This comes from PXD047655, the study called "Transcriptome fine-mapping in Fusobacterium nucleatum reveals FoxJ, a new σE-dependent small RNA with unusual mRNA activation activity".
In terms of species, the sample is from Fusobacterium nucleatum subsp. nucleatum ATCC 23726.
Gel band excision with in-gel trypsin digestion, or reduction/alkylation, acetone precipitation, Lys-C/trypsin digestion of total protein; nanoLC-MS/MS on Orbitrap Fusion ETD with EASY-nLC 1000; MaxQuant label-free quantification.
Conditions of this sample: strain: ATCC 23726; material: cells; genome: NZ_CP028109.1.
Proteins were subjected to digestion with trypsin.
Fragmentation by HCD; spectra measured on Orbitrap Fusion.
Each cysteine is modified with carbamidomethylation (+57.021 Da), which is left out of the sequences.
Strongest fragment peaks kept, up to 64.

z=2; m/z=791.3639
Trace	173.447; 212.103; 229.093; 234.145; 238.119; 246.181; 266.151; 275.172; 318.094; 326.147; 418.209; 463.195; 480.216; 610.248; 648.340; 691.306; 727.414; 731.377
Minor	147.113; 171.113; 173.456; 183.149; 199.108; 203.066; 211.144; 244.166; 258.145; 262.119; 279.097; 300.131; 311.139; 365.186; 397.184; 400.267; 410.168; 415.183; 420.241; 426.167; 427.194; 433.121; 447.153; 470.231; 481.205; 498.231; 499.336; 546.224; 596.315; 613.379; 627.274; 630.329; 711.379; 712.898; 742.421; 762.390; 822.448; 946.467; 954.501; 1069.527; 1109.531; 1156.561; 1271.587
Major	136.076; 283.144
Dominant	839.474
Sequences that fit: {"FYDSDDPENVRPK": "high, 99%"}
Modified residues: none | Elemental formula: C69H100N18O25 | Calculated monoisotopic mass: 1580.7107 Da | Cleavages seen: 11 of 12 | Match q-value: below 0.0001 | Protein match: TonB-dependent receptor (HMPREF0397_1561, D5REC6) | Location: 585-597 | Species: Fusobacterium nucleatum | Neutral mass: 1580.713 Da | Stretches of unproven order: F1-Y2
Fragment ions:
| m/z | ion |
|---|---|
| 839.474 | y7 |
| 283.144 | a2 |
| 136.076 | Imm-Y |
| 1271.587 | y11 |
| 954.501 | y8 |
| 1156.561 | y10 |
| 426.167 | b3 |
| 311.139 | b2 |
| 613.379 | y5 |
| 147.113 | y1 |
| 400.267 | y3 |
| 822.448 | y7-NH3 |
| 244.166 | y2 |
| 596.315 | internal PENVR |
| 279.097 | internal YD |
| 1069.527 | y9 |
| 420.241 | y7²⁺ |
| 433.121 | internal DSDD |
| 499.336 | y4 |
| 742.421 | y6 |
| 203.066 | internal DS |
| 318.094 | internal DSD |